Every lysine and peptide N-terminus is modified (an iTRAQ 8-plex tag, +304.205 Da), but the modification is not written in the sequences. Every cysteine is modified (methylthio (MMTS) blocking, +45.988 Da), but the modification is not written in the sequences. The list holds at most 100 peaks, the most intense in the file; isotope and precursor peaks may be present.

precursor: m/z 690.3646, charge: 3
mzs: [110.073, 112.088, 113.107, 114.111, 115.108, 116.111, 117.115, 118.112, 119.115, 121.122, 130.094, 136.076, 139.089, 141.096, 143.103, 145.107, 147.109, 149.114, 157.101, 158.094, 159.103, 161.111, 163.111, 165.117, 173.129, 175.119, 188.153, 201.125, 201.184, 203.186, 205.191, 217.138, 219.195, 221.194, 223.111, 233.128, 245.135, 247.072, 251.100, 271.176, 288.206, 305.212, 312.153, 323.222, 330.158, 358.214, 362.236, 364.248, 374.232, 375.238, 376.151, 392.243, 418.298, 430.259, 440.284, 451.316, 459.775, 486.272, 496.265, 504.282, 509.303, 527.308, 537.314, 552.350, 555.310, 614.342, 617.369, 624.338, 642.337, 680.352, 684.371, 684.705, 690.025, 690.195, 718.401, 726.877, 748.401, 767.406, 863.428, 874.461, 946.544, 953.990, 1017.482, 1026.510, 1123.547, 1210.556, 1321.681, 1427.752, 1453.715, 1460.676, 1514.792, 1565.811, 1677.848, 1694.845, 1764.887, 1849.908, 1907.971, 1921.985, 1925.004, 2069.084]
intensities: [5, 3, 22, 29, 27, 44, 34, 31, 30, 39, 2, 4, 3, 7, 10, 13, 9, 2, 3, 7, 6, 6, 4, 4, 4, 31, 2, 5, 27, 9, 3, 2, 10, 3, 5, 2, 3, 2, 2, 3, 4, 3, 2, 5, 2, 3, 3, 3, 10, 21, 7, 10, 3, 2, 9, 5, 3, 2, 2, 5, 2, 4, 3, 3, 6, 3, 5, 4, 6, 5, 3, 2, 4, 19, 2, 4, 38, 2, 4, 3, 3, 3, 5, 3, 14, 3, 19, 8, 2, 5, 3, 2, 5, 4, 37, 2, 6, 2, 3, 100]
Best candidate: SYLTPVRDEEAESLR, probability 90%
PTMs: only the fixed ones; Formula: C82[13C]7H145N24[15N]O31; Calculated mass: 2068.0744 Da; Precursor error: -1.1 ppm; Matched intensity: 57%; Bond coverage: 6 of 14; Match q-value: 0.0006; Species: Homo sapiens; Precursor neutral mass: 2068.072 Da; Order taken from the database: L3-A11
Peaks accounted for:
imm. R-NH3	112.088
tag reporter	113.107
tag reporter	114.111
tag reporter	115.108
tag reporter	116.111
tag reporter	117.115
tag reporter	118.112
tag reporter	119.115
tag reporter	121.122
imm. Y	136.076
y1-NH3	158.094
y1	175.119
y2-NH3	271.176
y2	288.206
tag ion	305.212
y3-NH3	358.214
a1	364.248
y3	375.238
b1	392.243
y4-H2O	486.272
y4	504.282
a2	527.308
b2	555.310
p-H2O+++	684.371
p-H2O+++ 13C	684.705
y13	1514.792
b11	1565.811
y14	1677.848
b12	1694.845
b13-NH3	1764.887
p	2069.084

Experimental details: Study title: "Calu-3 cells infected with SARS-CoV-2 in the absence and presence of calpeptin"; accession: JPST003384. Organism: Homo sapiens. Sample details: strain: Calu-3; material: cells. Digestion enzyme: trypsin. The measurements were made on TripleTOF 5600.